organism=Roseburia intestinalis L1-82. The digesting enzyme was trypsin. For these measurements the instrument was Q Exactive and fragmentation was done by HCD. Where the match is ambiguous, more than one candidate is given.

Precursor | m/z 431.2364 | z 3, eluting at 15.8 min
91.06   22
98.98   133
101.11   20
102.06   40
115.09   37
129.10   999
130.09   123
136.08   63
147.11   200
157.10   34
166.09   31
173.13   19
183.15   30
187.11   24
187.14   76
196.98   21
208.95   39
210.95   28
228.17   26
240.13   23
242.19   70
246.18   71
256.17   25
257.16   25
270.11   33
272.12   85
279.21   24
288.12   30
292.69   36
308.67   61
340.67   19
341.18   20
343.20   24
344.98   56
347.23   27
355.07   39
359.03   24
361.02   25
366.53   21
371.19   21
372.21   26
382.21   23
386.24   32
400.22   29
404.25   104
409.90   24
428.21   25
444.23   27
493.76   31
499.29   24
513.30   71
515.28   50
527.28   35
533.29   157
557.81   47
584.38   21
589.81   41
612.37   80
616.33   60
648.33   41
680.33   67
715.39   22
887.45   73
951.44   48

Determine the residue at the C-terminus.
Lysine [K].

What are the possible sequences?
IKVGDVM[Oxidation]EGTVK
Estimated confidence: 99%

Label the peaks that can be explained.
imm. K 101.11, imm. E 102.06, y1-H2O 129.10, y1-NH3 130.09, y1 147.11, y2-H2O 228.17, b2 242.19, y2 246.18, b5^2+ 257.16, EGT-H2O internal 270.11, VGD internal 272.12, EGT internal 288.12, y6-CH4SO^2+ 308.67, y6^2+ 340.67, y3 347.23, VGDV internal 371.19, y4-H2O 386.24, KVGD internal 400.22, y4 404.25, p-CH4SO^3+ 409.90, b5 513.30, y5-H2O 515.28, y5 533.29, y11-CH4SO^2+ 557.81, a6 584.38, y11^2+ 589.81, b6 612.37, y6-CH4SO 616.33, y6 680.33, y7-CH4SO 715.39, y9-CH4SO 887.45, y9 951.44